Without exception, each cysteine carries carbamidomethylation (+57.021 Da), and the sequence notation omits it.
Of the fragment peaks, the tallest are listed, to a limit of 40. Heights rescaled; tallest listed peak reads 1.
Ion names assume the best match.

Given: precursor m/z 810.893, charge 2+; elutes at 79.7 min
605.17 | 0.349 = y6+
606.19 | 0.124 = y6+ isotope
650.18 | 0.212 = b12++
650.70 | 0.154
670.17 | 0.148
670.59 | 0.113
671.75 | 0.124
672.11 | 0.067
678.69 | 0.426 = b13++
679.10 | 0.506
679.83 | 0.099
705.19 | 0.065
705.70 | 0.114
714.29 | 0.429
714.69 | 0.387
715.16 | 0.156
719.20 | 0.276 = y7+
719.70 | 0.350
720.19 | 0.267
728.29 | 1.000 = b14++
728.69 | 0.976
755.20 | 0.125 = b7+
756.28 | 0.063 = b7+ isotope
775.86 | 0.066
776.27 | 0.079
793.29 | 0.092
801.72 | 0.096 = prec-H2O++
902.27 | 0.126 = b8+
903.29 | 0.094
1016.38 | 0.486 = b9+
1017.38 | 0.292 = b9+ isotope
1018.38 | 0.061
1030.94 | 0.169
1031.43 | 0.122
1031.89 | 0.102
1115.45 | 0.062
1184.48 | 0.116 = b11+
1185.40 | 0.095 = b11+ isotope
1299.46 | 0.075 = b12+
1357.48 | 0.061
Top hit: LGYQHGVFNPADGVF (0.99)
Elemental formula: C76H105N19O21
Matched intensity: 44%
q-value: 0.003
Measured neutral mass: 1619.771 Da
Order taken from the database: L1-V7, P10-A11

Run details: Sample organism: Rhizobium cf. leguminosarum. The sample: material: whole cell lysate; treatment: sulfoquinovose. Digestion enzyme: trypsin. The peptide ions were fragmented by CID; the mass spectrometer was LTQ Orbitrap Elite. MS2 resolution: low (0.5 m/z tolerance).